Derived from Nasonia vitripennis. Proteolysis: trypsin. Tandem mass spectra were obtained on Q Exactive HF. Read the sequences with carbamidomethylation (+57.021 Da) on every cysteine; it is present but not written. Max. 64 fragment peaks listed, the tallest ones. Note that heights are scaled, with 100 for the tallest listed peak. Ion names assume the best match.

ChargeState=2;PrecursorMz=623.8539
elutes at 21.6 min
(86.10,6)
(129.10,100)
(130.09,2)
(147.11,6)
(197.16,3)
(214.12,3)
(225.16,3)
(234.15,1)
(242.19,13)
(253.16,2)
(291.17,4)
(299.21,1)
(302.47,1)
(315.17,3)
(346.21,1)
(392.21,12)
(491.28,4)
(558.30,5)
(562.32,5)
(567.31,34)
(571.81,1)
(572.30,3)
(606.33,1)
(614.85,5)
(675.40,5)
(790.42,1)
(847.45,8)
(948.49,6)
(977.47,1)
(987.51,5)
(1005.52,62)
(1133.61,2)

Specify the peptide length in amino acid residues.
Number of residues: 13.

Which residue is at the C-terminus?
K = lysine.

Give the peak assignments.
86.10,immonium L/I
129.10,y1-H2O
130.09,y1-NH3
147.11,y1
225.16,b2-NH3
234.15,y2
242.19,b2
291.17,y3
299.21,b3
392.21,y4
491.28,y5
558.30,y12-H2O^2+
562.32,y6
567.31,y12^2+
572.30,b6
614.85,p-H2O^2+
675.40,y7
790.42,y8
847.45,y9
948.49,y10
987.51,y11-H2O
1005.52,y11
1133.61,y12

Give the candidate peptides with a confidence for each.
#1 IKGTGDIAVTGSK, 99%

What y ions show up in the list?
y1, y2, y3, y4, y5, y6, y7, y8, y9, y10, y11 and y12.

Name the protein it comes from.
Apolipophorins (100120378, A0A7M7G5E8), residues 1464 to 1476.

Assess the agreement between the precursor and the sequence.
Calculated m/z 623.8537 implies an error of +0.3 ppm.

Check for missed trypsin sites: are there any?
Missed sites: 1, after K2.